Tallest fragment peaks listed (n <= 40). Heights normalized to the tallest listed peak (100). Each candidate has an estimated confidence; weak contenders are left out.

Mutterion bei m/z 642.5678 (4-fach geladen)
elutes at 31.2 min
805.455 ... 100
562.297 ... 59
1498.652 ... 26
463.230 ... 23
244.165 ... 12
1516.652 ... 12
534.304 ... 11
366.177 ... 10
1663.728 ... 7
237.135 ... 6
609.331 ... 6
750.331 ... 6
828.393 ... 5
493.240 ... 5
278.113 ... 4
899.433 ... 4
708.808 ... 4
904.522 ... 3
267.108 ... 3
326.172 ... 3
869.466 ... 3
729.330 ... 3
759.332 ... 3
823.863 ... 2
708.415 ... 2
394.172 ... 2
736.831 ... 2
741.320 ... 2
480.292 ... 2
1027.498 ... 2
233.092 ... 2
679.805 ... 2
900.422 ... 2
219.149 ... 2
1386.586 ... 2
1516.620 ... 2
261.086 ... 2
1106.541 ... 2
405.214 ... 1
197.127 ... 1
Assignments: 244.165: y2; 480.292: y4; 609.331: y5; 805.455: y7; 904.522: y8; 278.113: b2; 729.330: b6; 828.393: b7; 899.433: b8; 1027.498: b9; 679.805: b12(2+); 1516.652: b14; 1663.728: b15; 261.086: b2-NH3; 1498.652: b14-H2O; 823.863: b15-NH3(2+); 197.127: VP internal; 237.135: HV internal; 267.108: EH internal; 326.172: PVE internal; 366.177: VEH internal; 405.214: GTFV internal; 463.230: PVEH internal; 562.297: PVEHV internal
Shortlist:
1. YNDKAHVAQSEDGTFVPVEHVPK (99%)
Formula: C114H171N31O37
Calculated mass: 2566.2452 Da
Precursor mass error: -1.2 ppm
Intensity explained: 85%
Cleavages seen: 12 of 22
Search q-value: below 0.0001
Species: Sordaria macrospora
Observed mass: 2566.242 Da
Order not shown by the fragments: Y1-N2, D3-H6, S10-D12, G13-T14, P17-V18, H20-V21, P22-K23

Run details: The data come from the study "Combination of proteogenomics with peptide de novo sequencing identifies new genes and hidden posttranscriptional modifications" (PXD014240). Source organism: Sordaria macrospora. Digestion enzyme: trypsin.